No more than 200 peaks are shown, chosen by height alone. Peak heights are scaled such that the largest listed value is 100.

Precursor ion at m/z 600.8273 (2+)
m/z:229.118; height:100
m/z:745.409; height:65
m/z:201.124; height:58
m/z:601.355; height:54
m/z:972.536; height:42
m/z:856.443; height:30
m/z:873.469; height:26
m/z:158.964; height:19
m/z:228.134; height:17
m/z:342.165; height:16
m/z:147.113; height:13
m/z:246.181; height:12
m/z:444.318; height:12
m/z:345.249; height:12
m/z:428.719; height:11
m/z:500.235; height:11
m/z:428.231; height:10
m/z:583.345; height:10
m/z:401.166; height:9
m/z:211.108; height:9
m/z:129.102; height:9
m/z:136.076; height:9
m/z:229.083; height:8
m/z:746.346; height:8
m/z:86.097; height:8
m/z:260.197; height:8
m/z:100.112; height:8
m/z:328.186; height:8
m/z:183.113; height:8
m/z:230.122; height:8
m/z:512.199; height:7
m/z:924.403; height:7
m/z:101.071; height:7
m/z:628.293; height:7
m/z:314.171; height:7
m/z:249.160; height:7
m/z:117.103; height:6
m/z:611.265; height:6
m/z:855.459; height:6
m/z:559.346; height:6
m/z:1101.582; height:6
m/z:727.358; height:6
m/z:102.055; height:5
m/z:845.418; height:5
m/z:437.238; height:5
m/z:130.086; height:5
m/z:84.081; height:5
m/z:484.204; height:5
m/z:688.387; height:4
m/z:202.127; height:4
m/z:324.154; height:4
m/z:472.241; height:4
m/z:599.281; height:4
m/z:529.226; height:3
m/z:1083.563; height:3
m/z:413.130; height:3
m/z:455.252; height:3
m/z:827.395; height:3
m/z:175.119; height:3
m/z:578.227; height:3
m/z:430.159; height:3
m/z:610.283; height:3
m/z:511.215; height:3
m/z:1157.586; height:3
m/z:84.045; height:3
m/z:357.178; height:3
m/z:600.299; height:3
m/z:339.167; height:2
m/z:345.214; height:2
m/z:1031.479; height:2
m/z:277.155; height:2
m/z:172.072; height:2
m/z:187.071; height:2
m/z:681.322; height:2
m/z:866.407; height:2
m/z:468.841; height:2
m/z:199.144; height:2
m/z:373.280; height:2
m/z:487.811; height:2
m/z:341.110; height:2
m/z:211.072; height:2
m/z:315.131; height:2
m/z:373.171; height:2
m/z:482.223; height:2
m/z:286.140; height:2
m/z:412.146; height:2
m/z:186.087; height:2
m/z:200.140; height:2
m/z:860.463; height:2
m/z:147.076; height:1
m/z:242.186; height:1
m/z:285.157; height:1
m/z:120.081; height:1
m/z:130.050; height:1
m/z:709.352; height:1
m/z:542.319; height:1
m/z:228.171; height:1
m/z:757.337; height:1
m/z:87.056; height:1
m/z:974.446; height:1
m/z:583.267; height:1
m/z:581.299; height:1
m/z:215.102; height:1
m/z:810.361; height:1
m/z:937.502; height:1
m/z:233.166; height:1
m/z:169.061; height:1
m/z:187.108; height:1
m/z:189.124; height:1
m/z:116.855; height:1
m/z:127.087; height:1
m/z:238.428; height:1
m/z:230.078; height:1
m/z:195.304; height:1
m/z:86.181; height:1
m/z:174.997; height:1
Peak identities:
84.045,imm(E-H2O)
84.081,imm(K-NH3)
101.071,imm(Q)
102.055,imm(E)
129.102,y1-H2O
130.086,y1-NH3
147.113,y1
169.061,GE-H2O internal
186.087,QG internal
187.071,GE internal
187.108,DV-CO internal
199.144,VV internal
200.140,VQ-CO internal
201.124,a2
202.127,a2 13C
211.108,b2-H2O
215.102,DV internal
228.134,VQ internal
228.171,y2-H2O
229.118,b2
230.122,b2 13C
246.181,y2
285.157,VQG internal
314.171,DVV internal
315.131,QGE internal
328.186,b3
339.167,EVQ-H2O internal
345.249,y3
357.178,EVQ internal
401.166,GEDV internal
428.231,y8-H2O++
430.159,QGED internal
437.238,y8++
444.318,y4
542.319,y5-NH3
559.346,y5
688.387,y6
745.409,y7
757.337,b7
855.459,y8-H2O
856.443,y8-NH3
873.469,y8
972.536,y9
1083.563,y10-H2O
1101.582,y10
Interpretation: VEVQGEDVVVK
Estimated confidence: almost certain
Modifications: none
Theoretical neutral mass: 1199.6398 Da
Error: +0.2 ppm
Protein match: Large ribosomal subunit protein uL6 (rpl6p, A0A060HGG4)
Location: 136-146
Protein's organism: Nitrososphaera viennensis
Residues the ladder does not order: none

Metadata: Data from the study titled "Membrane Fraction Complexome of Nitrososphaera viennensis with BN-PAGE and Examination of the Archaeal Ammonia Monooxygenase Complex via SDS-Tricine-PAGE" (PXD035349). This sample is of Nitrososphaera viennensis EN76 origin. Recorded for this sample: strain: EN76; material: membrane fraction; medium: freshwater medium with ammonium chloride and pyruvate; setting: continuous bioreactor culture; extract: n-dodecyl-beta-D-maltoside solubilised membrane proteins, gel bands. The proteins underwent trypsin digestion. What were the spectra measured on? Q Exactive HF. Note that fragments of known charge are reported as if singly charged.